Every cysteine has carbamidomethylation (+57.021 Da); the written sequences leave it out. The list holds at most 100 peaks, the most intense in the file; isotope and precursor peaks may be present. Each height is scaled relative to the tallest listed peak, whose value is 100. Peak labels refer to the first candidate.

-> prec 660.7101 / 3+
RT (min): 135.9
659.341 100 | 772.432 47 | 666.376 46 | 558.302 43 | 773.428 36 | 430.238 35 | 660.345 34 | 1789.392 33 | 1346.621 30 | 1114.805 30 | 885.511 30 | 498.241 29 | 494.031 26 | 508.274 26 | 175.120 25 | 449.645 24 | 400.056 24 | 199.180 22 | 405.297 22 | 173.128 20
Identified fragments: 175.12 -> y1+; 430.24 -> y4+; 558.30 -> y5+; 666.38 -> b7+; 772.43 -> y7+; 885.51 -> y8+
Sequences that fit:
1) LPGVIDAIQTSLLTQAPSR - 90%
Mods: none
Theoretical neutral mass: 1979.1051 Da
Error: +1.7 ppm
Explained intensity: 33%
Bond coverage: 6 of 18
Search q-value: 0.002
Protein: FYVE-type domain-containing protein (MEDL_34907, A0A8S3SIB8)
Neutral mass: 1979.108 Da
Order taken from the database: L1-A7, I8-S11, L13-T14, A16-S18

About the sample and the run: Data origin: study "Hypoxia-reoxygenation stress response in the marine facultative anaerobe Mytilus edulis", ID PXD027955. The sample material stems from Mytilus edulis. Sample conditions: material: digestive gland mitochondria; extract: phosphoprotein enrichment; treatment: normoxic control. The digest was prepared with trypsin. Which instrument? Q Exactive.